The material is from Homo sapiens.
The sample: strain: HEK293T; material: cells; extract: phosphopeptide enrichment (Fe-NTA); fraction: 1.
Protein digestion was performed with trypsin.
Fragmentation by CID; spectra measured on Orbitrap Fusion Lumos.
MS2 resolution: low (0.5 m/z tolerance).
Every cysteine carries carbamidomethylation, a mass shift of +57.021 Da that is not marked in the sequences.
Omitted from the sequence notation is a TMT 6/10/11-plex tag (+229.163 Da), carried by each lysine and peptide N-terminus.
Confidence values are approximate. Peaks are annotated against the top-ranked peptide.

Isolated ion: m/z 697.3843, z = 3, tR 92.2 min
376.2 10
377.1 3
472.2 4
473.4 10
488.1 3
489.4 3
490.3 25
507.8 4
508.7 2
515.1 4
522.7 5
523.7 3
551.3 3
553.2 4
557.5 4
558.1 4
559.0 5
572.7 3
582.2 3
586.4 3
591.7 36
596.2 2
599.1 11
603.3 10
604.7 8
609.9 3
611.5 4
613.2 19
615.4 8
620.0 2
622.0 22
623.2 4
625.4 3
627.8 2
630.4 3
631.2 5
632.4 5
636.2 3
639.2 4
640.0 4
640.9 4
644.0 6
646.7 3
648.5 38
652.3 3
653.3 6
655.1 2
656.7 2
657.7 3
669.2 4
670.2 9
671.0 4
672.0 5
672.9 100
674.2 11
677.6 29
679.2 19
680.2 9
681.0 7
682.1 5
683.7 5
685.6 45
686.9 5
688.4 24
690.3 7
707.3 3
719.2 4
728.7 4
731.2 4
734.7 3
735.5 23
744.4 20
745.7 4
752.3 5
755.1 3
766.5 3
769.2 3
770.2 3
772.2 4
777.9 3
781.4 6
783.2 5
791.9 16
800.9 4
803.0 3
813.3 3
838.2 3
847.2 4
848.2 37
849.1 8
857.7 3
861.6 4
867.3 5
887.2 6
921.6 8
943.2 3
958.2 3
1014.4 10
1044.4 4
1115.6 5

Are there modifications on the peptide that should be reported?
Affirmative: phosphorylation on S2.

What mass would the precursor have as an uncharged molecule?
It comes to 2089.131 Da, via (m/z − 1.00728) × 3.

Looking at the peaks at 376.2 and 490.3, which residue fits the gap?
The match is asparagine (N): gap 114.1, residue mass 114.0.

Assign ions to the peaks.
- y1, 376.2
- y1 iso1, 377.1
- y2, 490.3
- y3, 603.3
- b10^2, 615.4
- y10^2, 622.0
- y4, 690.3
- b13^2, 744.4
- b14-H2O^2, 791.9
- b6, 848.2
- b6 iso1, 849.1
- b9, 1115.6

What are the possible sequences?
AS(+79.97)PGLLPVANGNSLNK
Probability correct: 99%

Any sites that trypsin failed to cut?
Missed cleavages: none.

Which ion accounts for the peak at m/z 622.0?
m/z 622.0 is identified as y10^2, representing the last 10 residues (PVANGNSLNK), charge 2+.

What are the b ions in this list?
b6, b9, b10 and b13.